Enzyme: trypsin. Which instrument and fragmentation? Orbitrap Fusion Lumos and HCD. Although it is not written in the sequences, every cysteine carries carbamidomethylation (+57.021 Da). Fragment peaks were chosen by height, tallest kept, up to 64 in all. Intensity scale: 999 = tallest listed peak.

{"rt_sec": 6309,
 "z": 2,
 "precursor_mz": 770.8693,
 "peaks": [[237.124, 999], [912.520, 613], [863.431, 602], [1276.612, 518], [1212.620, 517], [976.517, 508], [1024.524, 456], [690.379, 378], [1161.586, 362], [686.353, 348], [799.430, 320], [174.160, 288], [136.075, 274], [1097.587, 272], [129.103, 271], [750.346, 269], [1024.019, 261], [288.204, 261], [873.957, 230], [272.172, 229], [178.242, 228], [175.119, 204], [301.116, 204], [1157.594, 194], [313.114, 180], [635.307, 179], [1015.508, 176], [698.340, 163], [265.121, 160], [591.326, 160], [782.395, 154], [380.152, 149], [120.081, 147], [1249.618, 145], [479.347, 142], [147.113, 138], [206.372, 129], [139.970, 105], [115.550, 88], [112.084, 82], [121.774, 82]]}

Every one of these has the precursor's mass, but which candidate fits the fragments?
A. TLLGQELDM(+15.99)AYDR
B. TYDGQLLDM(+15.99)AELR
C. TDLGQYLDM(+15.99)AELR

B fits best. Matched ions (b and y): 1 for A, 10 for B and 5 for C.

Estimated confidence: 0.99
Peak annotations: 136.075 (Y immonium), 175.119 (y1), 237.124 (a2), 265.121 (b2), 288.204 (y2), 301.116 (internal DGQ), 380.152 (b3), 635.307 (y5), 686.353 (y6-CH4SO), 750.346 (y6), 799.430 (y7-CH4SO), 863.431 (y7), 912.520 (y8-CH4SO), 976.517 (y8), 1161.586 (y10), 1212.620 (y11-CH4SO), 1276.612 (y11)